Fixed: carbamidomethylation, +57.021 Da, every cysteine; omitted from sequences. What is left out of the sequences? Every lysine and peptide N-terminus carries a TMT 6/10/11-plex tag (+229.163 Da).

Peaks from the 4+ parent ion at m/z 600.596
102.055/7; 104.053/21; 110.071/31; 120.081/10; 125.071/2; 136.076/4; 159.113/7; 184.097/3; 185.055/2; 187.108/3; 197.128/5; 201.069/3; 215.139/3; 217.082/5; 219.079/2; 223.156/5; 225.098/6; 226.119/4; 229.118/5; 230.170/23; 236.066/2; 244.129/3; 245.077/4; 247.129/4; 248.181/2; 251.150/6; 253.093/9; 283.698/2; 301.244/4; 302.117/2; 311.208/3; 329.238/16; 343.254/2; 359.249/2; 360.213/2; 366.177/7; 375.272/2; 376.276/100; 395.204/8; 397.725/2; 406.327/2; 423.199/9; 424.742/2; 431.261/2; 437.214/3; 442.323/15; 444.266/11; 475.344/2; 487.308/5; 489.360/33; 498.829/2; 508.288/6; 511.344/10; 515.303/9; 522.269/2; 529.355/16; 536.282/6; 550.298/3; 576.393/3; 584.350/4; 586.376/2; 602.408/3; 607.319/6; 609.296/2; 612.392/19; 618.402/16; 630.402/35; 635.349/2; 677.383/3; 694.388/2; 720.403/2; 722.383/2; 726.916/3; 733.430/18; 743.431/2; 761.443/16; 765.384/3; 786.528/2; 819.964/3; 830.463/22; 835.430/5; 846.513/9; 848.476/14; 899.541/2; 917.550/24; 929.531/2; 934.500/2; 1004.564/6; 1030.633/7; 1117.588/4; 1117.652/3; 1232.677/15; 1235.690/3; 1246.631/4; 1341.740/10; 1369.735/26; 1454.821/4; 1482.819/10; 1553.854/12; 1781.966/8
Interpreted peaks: 376.276 = y1, 489.360 = y2, 618.402 = y3, 733.430 = y4, 846.513 = y5, 917.550 = y6, 1030.633 = y7, 584.350 = y8 2+, 726.916 = y11 2+, 819.964 = y13 2+, 329.238 = b1, 442.323 = b2, 529.355 = b3, 630.402 = b4, 761.443 = b5, 848.476 = b6, 1004.564 = b8, 1117.652 = b9, 1232.677 = b10, 1369.735 = b11, 1482.819 = b12, 1553.854 = b13, 1781.966 = b15, 359.249 = y1-NH3, 899.541 = y6-H2O, 511.344 = b3-H2O, 612.392 = b4-H2O, 743.431 = b5-H2O, 830.463 = b6-H2O, 929.531 = b7-H2O, 301.244 = a1, 602.408 = a4, 1341.740 = a11, 1454.821 = a12, 159.113 = internal SV-CO, 187.108 = internal SV, 201.069 = internal MS-H2O, 217.082 = internal DE-CO, 219.079 = internal MS, 223.156 = internal HL-CO, 225.098 = internal DH-CO, 226.119 = internal SVG-H2O, 229.118 = internal ID, 244.129 = internal SVG, 245.077 = internal DE, 251.150 = internal HL, 253.093 = internal DH, 366.177 = internal IDH, 423.199 = internal GIDH, 437.214 = internal DHLA, 102.055 = imm(E), 104.053 = imm(M), 110.071 = imm(H), 230.170 = whole tag
Putative IDs:
  VISTMSVGIDHLALDEIK (99%)
Modified residues: only the fixed ones
Elemental formula: C101[13C]8H185N23[15N]2O32S
Backbone bonds with an ion: 17 of 17
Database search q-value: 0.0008
Protein: Glyoxylate reductase/hydroxypyruvate reductase (GRHPR, Q9UBQ7)
Location: 77-94
Species: Homo sapiens
Residues the ladder does not order: none

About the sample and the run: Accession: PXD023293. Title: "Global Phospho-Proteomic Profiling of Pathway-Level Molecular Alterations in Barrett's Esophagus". The sample originates from Homo sapiens. The sample: material: esophageal biopsy; multiplexed: Barrett's esophagus, paired adjacent normal and non-Barrett's control biopsies. Enzyme used for proteolysis: trypsin. Note that the instrument was Q Exactive HF-X. Multiply charged fragments may be listed at their singly charged m/z, since the data were charge-deconvoluted.